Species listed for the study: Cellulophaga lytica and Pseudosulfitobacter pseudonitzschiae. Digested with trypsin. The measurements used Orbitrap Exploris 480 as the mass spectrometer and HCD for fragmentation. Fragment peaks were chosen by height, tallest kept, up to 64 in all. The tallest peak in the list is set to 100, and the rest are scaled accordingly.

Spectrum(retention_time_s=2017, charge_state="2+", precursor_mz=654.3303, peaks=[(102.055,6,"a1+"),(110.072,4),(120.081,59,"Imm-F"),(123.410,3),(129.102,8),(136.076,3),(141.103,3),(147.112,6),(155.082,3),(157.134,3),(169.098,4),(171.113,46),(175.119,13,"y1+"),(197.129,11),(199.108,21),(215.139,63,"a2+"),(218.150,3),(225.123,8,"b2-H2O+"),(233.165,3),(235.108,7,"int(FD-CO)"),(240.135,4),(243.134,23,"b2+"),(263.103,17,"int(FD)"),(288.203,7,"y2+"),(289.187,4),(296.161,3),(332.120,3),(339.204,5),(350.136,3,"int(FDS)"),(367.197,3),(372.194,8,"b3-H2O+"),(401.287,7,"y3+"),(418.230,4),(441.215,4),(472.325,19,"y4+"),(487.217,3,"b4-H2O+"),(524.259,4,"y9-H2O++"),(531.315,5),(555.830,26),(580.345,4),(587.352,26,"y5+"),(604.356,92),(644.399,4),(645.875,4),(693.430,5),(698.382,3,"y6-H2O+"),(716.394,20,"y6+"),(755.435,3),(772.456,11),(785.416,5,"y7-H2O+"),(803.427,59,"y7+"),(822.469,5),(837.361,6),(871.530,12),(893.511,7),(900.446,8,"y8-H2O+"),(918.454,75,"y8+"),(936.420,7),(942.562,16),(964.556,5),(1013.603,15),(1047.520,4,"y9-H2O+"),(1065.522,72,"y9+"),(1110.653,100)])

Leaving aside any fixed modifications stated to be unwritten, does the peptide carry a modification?
No, none to report.

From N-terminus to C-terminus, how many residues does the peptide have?
It contains 11 residues.

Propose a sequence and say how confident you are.
ELFDSEDALIR
Certainty: 99%
Apparently also in the isolation window: TPPAAVQLLEAAK, charge 2, m/z 654.88; its peaks: y1+ 147.112, b2+ 199.108, y2+ 218.150, y3+ 289.187, b3+ 296.161, b4+ 367.197, y4+ 418.230, y5+ 531.315, y6+ 644.399, y7+ 772.456, y8+ 871.530, y9+ 942.562, y10+ 1013.603, y11+ 1110.653